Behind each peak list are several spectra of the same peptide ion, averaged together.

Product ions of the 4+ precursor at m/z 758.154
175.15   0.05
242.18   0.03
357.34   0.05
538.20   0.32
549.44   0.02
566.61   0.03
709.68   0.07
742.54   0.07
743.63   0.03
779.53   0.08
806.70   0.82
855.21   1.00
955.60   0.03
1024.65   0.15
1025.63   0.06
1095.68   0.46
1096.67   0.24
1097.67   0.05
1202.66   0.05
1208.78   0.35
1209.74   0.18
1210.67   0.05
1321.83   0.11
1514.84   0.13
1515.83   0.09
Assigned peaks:
mz,ion
175.15,y1
538.20,y17^3
566.61,y11^2
709.68,y15^2
779.53,y7
806.70,y17^2
855.21,y18^2
1024.65,b11
1025.63,b11 13C
1095.68,b12
1096.67,b12 13C
1202.66,y12
1208.78,b13
1209.74,b13 13C
1321.83,b14
1514.84,y16
1515.83,y16 13C
Hits: {"ALVVYAAGHAAALIPPPGSAAAGSHLDAFASR": "fairly high"}
Modified residues: none
Theoretical neutral mass: 3028.5883 Da
Explained intensity: 92%
Bonds covered: 11 of 31
Order not shown by the fragments: A1-A11, G18-A20, A22-H25, L26-S31

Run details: Taxonomy: Zea mays. The spectra were recorded with HCD fragmentation. The fragment scans are low resolution (about ±0.5 m/z).